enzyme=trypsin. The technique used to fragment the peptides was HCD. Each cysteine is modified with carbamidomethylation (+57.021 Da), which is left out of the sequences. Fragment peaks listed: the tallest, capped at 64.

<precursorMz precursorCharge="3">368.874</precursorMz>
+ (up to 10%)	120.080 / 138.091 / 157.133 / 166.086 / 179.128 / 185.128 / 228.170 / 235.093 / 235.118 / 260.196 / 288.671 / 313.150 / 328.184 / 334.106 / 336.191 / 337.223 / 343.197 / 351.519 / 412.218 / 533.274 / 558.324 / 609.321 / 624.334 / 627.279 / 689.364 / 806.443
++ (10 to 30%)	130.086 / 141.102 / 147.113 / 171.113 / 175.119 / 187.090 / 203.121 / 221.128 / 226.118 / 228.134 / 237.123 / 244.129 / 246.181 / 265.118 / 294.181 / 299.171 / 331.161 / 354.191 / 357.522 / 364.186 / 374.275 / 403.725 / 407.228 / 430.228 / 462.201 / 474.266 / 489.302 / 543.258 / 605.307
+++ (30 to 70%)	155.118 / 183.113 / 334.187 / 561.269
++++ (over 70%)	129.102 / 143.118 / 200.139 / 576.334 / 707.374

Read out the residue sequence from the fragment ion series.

The neutral mass of the precursor (m/z 368.874, 3+) is 1103.600 Da.

Reading the y ions from the C-terminus, with water plus a proton (19.018) as the start:
y1 147.113: +128.095 = K
y2 246.181: +99.068 = V
y3 374.275: +128.094 = K
y4 489.302: +115.027 = D
y5 576.334: +87.032 = S
y6 707.374: +131.040 = M
y7 806.443: +99.069 = V
Subtracting the last y ion from MH+: 298.16 = a gap of unknown composition

b ions read from the N-terminal end; the starting point is a proton (1.007):
b2 228.134: +227.127 = a gap that could be A + R, or L/I + N, or Q + V
b3 299.171: +71.037 = A

These steps get as far as [227.127 Da]AVMSDKVK, leaving the gaps open.

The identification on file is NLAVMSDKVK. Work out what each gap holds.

227.127 = NL (calculated 227.127)
Whole peptide: calculated 1103.601 Da, measured 1103.600.

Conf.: high, 99%
What each peak is:
147.113: y_1
246.181: y_2
374.275: y_3
489.302: y_4
576.334: y_5
288.671: y_5(2+)
707.374: y_6
354.191: y_6(2+)
806.443: y_7
403.725: y_7(2+)
228.134: b_2
299.171: b_3
129.102: y_1-H2O
130.086: y_1-NH3
228.170: y_2-H2O
179.128: y_3-NH3(2+)
558.324: y_5-H2O
689.364: y_6-H2O
200.139: a_2
313.150: int SDK-H2O
331.161: int SDK
334.106: int MSD
343.197: int DKV
430.228: int SDKV
462.201: int MSDK